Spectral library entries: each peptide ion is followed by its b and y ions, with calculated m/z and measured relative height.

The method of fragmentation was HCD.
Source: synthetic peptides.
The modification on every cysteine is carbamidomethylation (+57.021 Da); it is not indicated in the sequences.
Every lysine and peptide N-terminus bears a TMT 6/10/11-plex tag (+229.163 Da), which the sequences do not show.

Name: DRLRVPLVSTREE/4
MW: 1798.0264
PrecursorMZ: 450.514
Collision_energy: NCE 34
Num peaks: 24
148.060 50 y1
251.153 40 b2++
257.499 130 b4+++
290.522 30 b5+++
311.146 30 y5++
322.873 170 b6+++
345.197 190 b1
360.568 160 b7+++
385.745 90 b4++
393.591 170 b8+++
422.601 90 b9+++
433.204 60 y3
435.280 30 b5++
456.284 50 b10+++
483.806 90 b6++
485.619 120 y12+++
534.252 180 y4
540.348 310 b7++
589.882 40 b8++
621.284 999 y5
649.875 80 y11++
720.352 310 y6
833.436 40 y7
930.489 50 y8

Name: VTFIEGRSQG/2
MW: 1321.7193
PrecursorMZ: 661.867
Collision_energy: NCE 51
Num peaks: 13
204.098 80 y2
291.130 70 y3
329.239 699 b1
430.286 999 b2
447.231 120 y4
504.252 300 y5
577.355 699 b3
633.295 50 y6
690.439 130 b4
746.379 30 y7
819.481 60 b5
876.503 30 b6
994.495 30 y9

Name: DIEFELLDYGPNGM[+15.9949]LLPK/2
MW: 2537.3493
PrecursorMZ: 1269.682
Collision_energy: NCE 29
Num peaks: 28
345.197 80 b1
376.276 70 y1
458.281 60 b2
473.328 999 y2
586.413 130 y3
587.324 130 b3
699.497 60 y4
734.392 90 b4
846.532 10 y5
863.435 240 b5
903.553 40 y6
976.519 270 b6
1089.603 280 b7
1114.649 100 y8
1171.671 170 y9
1204.630 549 b8
1334.734 170 y10
1367.693 270 b9
1424.715 160 b10
1449.761 120 y11
1562.845 40 y12
1635.810 30 b12
1675.929 40 y13
1692.832 20 b13
1804.972 20 y14
1839.867 20 b14
1952.040 10 y15
1952.951 40 b15

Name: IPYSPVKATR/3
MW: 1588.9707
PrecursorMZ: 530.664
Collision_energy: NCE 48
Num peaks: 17
175.119 470 y1
276.167 60 y2
343.254 999 b1
347.204 80 y3
352.734 10 y4++
440.307 70 b2
450.795 120 y6++
494.311 80 y7++
575.843 70 y8++
603.370 140 b3
624.369 250 y9++
690.402 110 b4
704.462 30 y4
900.583 130 y6
987.615 110 y7
1150.678 50 y8
1247.731 40 y9

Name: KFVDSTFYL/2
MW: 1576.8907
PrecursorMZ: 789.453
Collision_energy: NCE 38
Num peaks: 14
132.102 20 y1
295.165 170 y2
474.800 899 b4++
518.316 390 b5++
568.839 999 b6++
587.428 100 b1
642.374 490 b7++
723.905 80 b8++
734.497 60 b2
833.565 30 b3
948.592 170 b4
1035.624 90 b5
1136.672 120 b6
1283.740 60 b7

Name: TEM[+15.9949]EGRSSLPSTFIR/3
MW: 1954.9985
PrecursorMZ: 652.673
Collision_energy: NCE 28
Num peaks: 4
175.119 428 y1
610.841 999 y11++
720.404 285 y6
736.339 143 b4

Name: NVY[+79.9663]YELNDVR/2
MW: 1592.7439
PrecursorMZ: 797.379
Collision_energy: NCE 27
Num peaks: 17
175.119 120 y1
274.187 999 y2
344.213 80 b1
389.214 30 y3
443.282 60 b2
503.257 30 y4
616.341 80 y5
686.311 40 b3
745.384 10 y6
849.375 20 b4
978.417 90 b5
1091.501 40 b6
1151.477 30 y8
1205.544 20 b7
1250.545 30 y9
1320.571 440 b8
1419.640 40 b9

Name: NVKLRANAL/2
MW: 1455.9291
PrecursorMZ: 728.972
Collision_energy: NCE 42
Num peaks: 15
203.139 60 y2
344.213 999 b1
443.282 460 b2
457.315 190 b4++
535.366 420 b5++
544.320 290 y5
557.369 120 y8++
570.885 200 b6++
627.906 360 b7++
657.404 220 y6
663.424 200 b8++
800.539 160 b3
913.624 140 b4
1014.662 240 y7
1113.731 290 y8